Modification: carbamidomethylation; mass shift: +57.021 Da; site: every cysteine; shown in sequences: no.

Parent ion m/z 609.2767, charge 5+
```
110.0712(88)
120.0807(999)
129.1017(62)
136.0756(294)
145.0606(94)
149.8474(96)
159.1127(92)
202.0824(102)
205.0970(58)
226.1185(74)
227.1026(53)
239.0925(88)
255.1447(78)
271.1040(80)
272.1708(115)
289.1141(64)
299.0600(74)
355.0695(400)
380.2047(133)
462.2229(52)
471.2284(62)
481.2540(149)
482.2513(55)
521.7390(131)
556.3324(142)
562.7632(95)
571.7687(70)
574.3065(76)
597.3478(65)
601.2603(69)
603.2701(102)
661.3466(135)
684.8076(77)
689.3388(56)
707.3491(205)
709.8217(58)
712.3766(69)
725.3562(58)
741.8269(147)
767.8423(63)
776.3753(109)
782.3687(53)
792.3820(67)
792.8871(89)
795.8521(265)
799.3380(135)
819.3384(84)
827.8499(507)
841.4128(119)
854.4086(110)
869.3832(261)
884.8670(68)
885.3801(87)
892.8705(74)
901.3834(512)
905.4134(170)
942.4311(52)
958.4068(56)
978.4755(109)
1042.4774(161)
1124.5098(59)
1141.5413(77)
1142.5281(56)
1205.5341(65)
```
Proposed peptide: K[+114.0429]HTPEFSGGSVFGDNYYHEDGGM[+15.9949]KPR [99%]
Modified residues: a diglycine remnant of ubiquitin on K1 and oxidation on M23; Chemical formula: C132H188N38O44S; Theoretical neutral mass: 3041.3362 Da; Precursor error: +3.6 ppm; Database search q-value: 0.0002; Protein match: Coiled-coil domain-containing protein 50 (Ccdc50, Q810U5); Location: 129-154; Species: Mus musculus; Measured neutral mass: 3041.347 Da
Matched peaks:
```
110.0712(88) (imm(H))
120.0807(999) (imm(F))
129.1017(62) (unassigned)
136.0756(294) (imm(Y))
145.0606(94) (internal SG)
149.8474(96) (unassigned)
159.1127(92) (unassigned)
202.0824(102) (internal SGG)
205.0970(58) (internal FG)
226.1185(74) (unassigned)
227.1026(53) (internal PE)
239.0925(88) (unassigned)
255.1447(78) (y2-NH3)
271.1040(80) (unassigned)
272.1708(115) (y2)
289.1141(64) (internal SGGS)
299.0600(74) (unassigned)
355.0695(400) (unassigned)
380.2047(133) (b2)
462.2229(52) (b7-H2O++)
471.2284(62) (b7++)
481.2540(149) (b3)
482.2513(55) (unassigned)
521.7390(131) (y9++)
556.3324(142) (unassigned)
562.7632(95) (b10-H2O++)
571.7687(70) (b10++)
574.3065(76) (unassigned)
597.3478(65) (y6-CH4SO)
601.2603(69) (y15+++)
603.2701(102) (y10++)
661.3466(135) (y6)
684.8076(77) (y11++)
689.3388(56) (b5-H2O)
707.3491(205) (b5)
709.8217(58) (unassigned)
712.3766(69) (y7-CH4SO)
725.3562(58) (unassigned)
741.8269(147) (y12++)
767.8423(63) (unassigned)
776.3753(109) (y7)
782.3687(53) (unassigned)
792.3820(67) (unassigned)
792.8871(89) (unassigned)
795.8521(265) (y14-CH4SO++)
799.3380(135) (y13++)
819.3384(84) (y14-NH3++)
827.8499(507) (y14++)
841.4128(119) (y8-CH4SO)
854.4086(110) (b6)
869.3832(261) (y15-CH4SO++)
884.8670(68) (unassigned)
885.3801(87) (unassigned)
892.8705(74) (y15-NH3++)
901.3834(512) (y15++)
905.4134(170) (y8)
942.4311(52) (unassigned)
958.4068(56) (unassigned)
978.4755(109) (y9-CH4SO)
1042.4774(161) (y9)
1124.5098(59) (b10-H2O)
1141.5413(77) (y10-CH4SO)
1142.5281(56) (b10)
1205.5341(65) (y10)
```

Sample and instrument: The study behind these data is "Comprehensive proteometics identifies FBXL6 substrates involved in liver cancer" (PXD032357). Derived from Mus musculus. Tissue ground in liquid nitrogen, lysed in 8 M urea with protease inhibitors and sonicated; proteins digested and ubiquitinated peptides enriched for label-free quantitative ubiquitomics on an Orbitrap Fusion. Conditions of this sample: material: liver tissue; health: hepatocellular carcinoma. Peptides were generated by digestion with trypsin. Fragment spectra were generated by HCD and measured on Orbitrap Fusion.